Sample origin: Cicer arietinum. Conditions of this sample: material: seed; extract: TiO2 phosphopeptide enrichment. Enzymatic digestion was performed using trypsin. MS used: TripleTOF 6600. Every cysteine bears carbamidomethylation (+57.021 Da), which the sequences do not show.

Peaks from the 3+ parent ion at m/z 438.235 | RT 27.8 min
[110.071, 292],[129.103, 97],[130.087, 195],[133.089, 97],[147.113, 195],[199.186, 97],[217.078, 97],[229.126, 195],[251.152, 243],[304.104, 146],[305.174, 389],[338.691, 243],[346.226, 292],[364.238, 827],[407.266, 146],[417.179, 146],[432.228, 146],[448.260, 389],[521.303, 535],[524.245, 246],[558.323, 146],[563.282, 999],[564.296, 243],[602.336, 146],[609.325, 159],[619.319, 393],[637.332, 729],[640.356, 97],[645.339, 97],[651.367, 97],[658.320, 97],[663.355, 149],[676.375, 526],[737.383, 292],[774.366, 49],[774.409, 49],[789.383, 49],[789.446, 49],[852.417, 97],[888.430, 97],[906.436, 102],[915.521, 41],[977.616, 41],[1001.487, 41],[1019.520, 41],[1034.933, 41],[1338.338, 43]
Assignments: 147.113 = y1 | 407.266 = y3 | 521.303 = y4 | 737.383 = y6 | 852.417 = y7 | 251.152 = b2 | 364.238 = b3 | 663.355 = b6 | 906.436 = b8 | 1019.520 = b9 | 129.103 = y1-H2O | 130.087 = y1-NH3 | 346.226 = b3-H2O | 645.339 = b6-H2O | 774.366 = b7-H2O | 888.430 = b8-H2O | 432.228 = precursor-H2O+++ | 110.071 = imm H
Suggested sequence: HLLPDSENIFK
Assignment confidence: 99%
Mods: none | Monoisotopic mass: 1311.6823 Da | Share of listed intensity explained: 39% | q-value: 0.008 | Source protein: Heat shock 70 kDa protein 8 (LOC101509245, A0A1S2YX55) | Position in protein: 271-281 | Residues the ladder does not order: H1-L2
Looks chimeric with: LGHDTIIDGMLK (3+), giving 448.260 = y4 | 524.245 = b5 | 637.332 = b6 | 676.375 = y6